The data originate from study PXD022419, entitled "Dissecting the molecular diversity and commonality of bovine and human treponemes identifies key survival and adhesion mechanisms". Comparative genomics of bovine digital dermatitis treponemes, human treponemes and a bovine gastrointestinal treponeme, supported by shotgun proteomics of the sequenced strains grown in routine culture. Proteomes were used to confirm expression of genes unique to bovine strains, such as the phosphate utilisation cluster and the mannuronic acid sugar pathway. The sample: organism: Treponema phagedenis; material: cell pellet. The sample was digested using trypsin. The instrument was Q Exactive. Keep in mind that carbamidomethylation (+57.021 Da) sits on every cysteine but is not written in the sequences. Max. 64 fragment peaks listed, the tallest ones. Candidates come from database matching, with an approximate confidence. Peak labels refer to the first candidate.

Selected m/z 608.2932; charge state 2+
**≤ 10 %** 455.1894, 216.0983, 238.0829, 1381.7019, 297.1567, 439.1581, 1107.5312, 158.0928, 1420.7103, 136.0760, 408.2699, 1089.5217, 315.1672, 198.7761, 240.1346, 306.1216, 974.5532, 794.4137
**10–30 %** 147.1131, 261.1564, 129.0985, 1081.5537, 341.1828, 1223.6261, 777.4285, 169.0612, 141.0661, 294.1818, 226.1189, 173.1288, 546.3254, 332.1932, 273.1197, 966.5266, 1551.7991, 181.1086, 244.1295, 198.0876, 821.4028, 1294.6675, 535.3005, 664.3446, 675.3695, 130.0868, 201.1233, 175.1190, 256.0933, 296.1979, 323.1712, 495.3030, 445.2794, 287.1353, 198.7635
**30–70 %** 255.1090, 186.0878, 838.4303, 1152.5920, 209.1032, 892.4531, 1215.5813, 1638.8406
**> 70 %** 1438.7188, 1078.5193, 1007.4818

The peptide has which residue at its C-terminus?
Arginine, i.e. R.

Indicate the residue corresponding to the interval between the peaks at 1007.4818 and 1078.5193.
A gap of 71.0375 fits alanine (A), residue mass 71.0371.

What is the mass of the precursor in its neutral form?
1214.572 Da [(m/z − 1.00728) × 2].

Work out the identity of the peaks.
175.1190: y(1) +R; 535.3005: y(5); 664.3446: y(6) +E; 777.4285: y(7) +I; 892.4531: y(8) +D; 1007.4818: y(9) +D; 1078.5193: y(10) +A; 209.1032: b(2) +HA; 439.1581: b(4) +DD; 158.0928: y(1)-NH3; 306.1216: b(3)-H2O; 181.1086: a(2); 1215.5813: precursor

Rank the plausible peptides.
  HADDIEAAFAR | 99%
Looks chimeric with: ANSLGSAAADKYETLANK/3 at m/z 608.64, with 147.1131: y(1); 186.0878: b(2); 261.1564: y(2); 273.1197: b(3); 332.1932: y(3); 445.2794: y(4); 546.3254: y(5); 675.3695: y(6); 838.4303: y(7); 966.5266: y(8); 1081.5537: y(9); 1152.5920: y(10); 1223.6261: y(11); 1294.6675: y(12); 1381.7019: y(13); 1438.7188: y(14); 1551.7991: y(15); 1638.8406: y(16)